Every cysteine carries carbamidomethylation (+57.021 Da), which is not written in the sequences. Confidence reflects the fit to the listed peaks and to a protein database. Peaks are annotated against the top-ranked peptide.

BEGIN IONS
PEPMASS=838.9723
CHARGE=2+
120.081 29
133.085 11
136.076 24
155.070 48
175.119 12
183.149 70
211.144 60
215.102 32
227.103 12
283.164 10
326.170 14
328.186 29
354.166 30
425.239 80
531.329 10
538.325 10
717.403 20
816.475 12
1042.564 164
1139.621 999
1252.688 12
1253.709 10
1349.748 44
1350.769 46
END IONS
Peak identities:
1139.621,y10
1042.564,y9
425.239,b4
183.149,int(LP-CO)
211.144,int(LP)
1349.748,y12
215.102,b2
328.186,b3
717.403,y6
326.170,int(DLP)
175.119,y1
816.475,y7
1252.688,y11
227.103,int(PE)
531.329,y5
538.325,b5
Possible identities:
  VDLPLPPEVWTAALR - 0.99
Mods: none
Elemental formula: C79H125N19O21
Calculated monoisotopic mass: 1675.9297 Da
Precursor error: +0.2 ppm
Bonds covered: 9 of 14
Protein: Neurexin-2 (NRXN2, Q9P2S2)
Protein positions: 637-651
Taxon: Homo sapiens

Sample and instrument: Organism: Homo sapiens. Conditions of this sample: material: cerebrospinal fluid. Peptides were generated by digestion with trypsin. The measurements were made on Q Exactive. Fragment peaks have been charge-reduced to 1+ wherever their charge could be determined.